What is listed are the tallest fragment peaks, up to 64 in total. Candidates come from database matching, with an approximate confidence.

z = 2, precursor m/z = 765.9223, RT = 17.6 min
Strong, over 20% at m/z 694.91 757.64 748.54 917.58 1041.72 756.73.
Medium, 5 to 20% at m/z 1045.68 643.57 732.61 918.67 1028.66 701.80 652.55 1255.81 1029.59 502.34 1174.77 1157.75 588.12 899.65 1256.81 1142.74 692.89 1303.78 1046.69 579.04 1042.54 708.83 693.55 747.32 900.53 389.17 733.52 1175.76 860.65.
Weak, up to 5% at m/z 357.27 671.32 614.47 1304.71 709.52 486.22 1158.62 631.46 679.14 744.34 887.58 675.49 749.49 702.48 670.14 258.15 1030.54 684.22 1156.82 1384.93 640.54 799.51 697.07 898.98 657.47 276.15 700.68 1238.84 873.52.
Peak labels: {"258.15": "y2-18", "276.15": "y2", "357.27": "b3", "389.17": "y3", "486.22": "b4", "502.34": "y4", "631.46": "y5", "643.57": "y11-18^2", "652.55": "y11^2", "671.32": "b6", "732.61": "y6", "733.52": "y6 M+1", "756.73": "precursor-18^2", "799.51": "b7", "860.65": "y7", "899.65": "y8-18", "917.58": "y8", "918.67": "y8 M+1", "1028.66": "y9-17", "1029.59": "b9", "1030.54": "b9 M+1", "1045.68": "y9", "1046.69": "y9 M+1", "1142.74": "b10", "1157.75": "y10-17", "1158.62": "y10-17 M+1", "1174.77": "y10", "1175.76": "y10 M+1", "1255.81": "b11", "1256.81": "b11 M+1", "1303.78": "y11", "1304.71": "y11 M+1", "1384.93": "b12"}
Best hit: NLEEKGKTELLEK
Confidence: near certain, 99%
Chemical formula: C66H115N17O24
Monoisotopic mass: 1529.8301 Da
Intensity explained: 46%
Bond coverage: 11 of 12
Species: Bacillus subtilis

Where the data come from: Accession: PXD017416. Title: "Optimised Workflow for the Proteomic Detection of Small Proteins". This sample is of Bacillus subtilis subsp. subtilis str. 168 origin. Experimental condition: strain: 168 trp+; material: cells (intracellular proteins); extract: Arg-C digest; method: LTQ Orbitrap Elite, CID. Fragmented using CID. Fragments were measured at unit resolution, so match them within 0.5 m/z.